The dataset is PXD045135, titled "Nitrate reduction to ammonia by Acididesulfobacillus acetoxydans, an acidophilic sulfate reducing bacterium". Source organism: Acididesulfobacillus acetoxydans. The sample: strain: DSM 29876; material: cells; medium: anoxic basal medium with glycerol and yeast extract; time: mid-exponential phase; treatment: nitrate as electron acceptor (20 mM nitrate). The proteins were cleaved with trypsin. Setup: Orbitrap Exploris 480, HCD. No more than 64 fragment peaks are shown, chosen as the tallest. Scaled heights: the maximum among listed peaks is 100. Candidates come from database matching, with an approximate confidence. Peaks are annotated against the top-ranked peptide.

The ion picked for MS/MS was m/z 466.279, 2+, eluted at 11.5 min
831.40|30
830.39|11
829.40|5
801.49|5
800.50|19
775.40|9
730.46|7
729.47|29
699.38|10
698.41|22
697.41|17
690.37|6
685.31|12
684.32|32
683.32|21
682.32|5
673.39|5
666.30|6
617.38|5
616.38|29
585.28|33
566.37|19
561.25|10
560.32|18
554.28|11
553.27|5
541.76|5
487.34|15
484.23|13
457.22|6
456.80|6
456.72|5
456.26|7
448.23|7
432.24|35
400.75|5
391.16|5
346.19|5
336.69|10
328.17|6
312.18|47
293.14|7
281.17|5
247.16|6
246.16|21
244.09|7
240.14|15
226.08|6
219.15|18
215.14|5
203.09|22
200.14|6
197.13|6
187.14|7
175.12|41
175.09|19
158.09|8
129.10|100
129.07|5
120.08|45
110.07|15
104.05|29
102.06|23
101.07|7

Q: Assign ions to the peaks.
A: 102.06 [imm. E] | 104.05 [imm. M] | 129.10 [y1-H2O] | 175.09 [a2] | 203.09 [b2] | 400.75 [y7^2] | 487.34 [y4] | 616.38 [y5] | 729.47 [y6] | 800.50 [y7]

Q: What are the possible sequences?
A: MALEAIRK
Posterior probability: 98%
Likely also present: AGIKPVMITGDHR (3+), giving 129.07 [b2] | 175.12 [y1] | 312.18 [y2] | 484.23 [y4] | 566.37 [b6] | 585.28 [y5] | 697.41 [b7] | 829.40 [y7]